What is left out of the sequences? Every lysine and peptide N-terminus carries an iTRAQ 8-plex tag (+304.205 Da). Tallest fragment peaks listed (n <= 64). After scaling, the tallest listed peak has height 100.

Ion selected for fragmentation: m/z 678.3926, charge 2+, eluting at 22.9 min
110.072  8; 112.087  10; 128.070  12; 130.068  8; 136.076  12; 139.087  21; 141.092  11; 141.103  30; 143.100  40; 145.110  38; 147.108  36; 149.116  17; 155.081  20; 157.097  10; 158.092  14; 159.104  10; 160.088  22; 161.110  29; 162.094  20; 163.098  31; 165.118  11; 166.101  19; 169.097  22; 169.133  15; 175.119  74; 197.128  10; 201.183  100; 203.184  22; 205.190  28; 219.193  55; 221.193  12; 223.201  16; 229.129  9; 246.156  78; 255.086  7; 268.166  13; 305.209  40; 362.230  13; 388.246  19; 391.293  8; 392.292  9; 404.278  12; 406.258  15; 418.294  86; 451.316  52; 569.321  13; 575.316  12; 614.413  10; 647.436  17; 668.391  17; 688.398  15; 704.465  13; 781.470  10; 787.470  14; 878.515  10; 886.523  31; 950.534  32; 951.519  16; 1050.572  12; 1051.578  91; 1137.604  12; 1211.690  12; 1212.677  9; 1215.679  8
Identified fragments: 175.12 y1 +R; 246.16 y2 +A; 575.32 y5 +TVE; 688.40 y6 +L; 787.47 y7 +V; 950.53 y8 +Y; 406.26 b1 +T; 569.32 b2 +Y; 668.39 b3 +V; 781.47 b4 +L; 158.09 y1-NH3; 229.13 y2-NH3; 112.09 imm(R-NH3); 136.08 imm(Y)
Putative peptide: TYVLTVEAR - 99%
PTMs: only the fixed ones | Elemental formula: C54[13C]7H102N15[15N]O18 | Monoisotopic mass: 1354.7763 Da | Precursor mass error: -4.2 ppm | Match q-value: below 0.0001 | Protein match: Cadherin 2 (A0A3Q1GW42) | Position in protein: 461-469 | Organism: Acanthochromis polyacanthus

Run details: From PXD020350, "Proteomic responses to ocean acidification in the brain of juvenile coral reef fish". Organism of origin: Acanthochromis polyacanthus. Sample details: material: whole brain; time: juvenile, 5 weeks old; extract: protein, tryptic peptides, SCX fractionated; mixed channels: control and elevated CO2 (short-term, long-term, inter-generational) for sensitive and tolerant parental phenotypes. Proteins were subjected to digestion with trypsin. Acquisition instrument: Q Exactive HF.